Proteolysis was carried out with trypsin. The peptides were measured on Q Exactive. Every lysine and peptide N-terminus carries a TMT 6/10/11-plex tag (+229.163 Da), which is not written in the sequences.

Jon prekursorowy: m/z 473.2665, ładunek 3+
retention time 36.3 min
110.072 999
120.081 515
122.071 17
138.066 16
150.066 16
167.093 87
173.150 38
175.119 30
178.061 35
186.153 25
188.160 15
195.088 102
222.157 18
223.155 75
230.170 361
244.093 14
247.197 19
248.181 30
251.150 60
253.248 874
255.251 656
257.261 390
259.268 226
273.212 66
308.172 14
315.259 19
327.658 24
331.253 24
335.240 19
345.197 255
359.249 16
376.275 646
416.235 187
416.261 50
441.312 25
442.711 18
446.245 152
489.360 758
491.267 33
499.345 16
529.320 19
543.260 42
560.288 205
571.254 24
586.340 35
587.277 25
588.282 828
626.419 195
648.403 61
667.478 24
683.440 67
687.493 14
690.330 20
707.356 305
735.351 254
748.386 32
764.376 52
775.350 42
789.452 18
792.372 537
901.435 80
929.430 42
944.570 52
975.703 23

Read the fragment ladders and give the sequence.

The 3+ precursor ion, m/z 473.2665, has neutral mass 1416.778 Da.

y fragments, read from the C-terminus, starting with one water and one proton (19.018):
y1 376.275: +357.257 = K(+229.16)
y2 489.360: +113.085 = L/I
y3 626.419: +137.059 = H
y4 683.440: +57.021 = G
Difference between MH+ and the last y ion: 734.34 = a gap, left open

b ladder, starting at 1.007 for a proton, read from the N-terminus:
b1 345.197: +344.190 = D with the terminal +229.16
b3 588.282: +243.085 = a gap that may be D + Q, or E + N, or G + W (this step gives no order)
b4 735.351: +147.069 = F
b5 792.372: +57.021 = G
b6 929.430: +137.058 = H
Mass difference, last b ion to MH+ minus H2O: 470.34 = a gap that may be K(+229.16) + L/I (this step gives no order)

So far the sequence reads D<243.085>FGHLK, with masses in place of the unread parts. Mass does not tell L from I, so L stands for either.

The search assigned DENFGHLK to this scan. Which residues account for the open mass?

243.085 Da is EN, whose residues add up to 243.086.
Total: 1416.777 Da calculated, 1416.778 Da from the precursor.

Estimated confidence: 99%
Peak identities: 110.072 immonium H, 120.081 immonium F, 167.093 int GH-CO, 195.088 int GH, 223.155 int HL-CO, 230.170 whole tag, 244.093 int EN, 251.150 int HL, 308.172 int GHL, 345.197 b1, 359.249 y1-NH3, 376.275 y1, 446.245 a2, 489.360 y2, 560.288 a3, 571.254 b3-NH3, 588.282 b3, 626.419 y3, 683.440 y4, 707.356 a4, 735.351 b4, 764.376 a5, 775.350 b5-NH3, 792.372 b5, 901.435 a6, 929.430 b6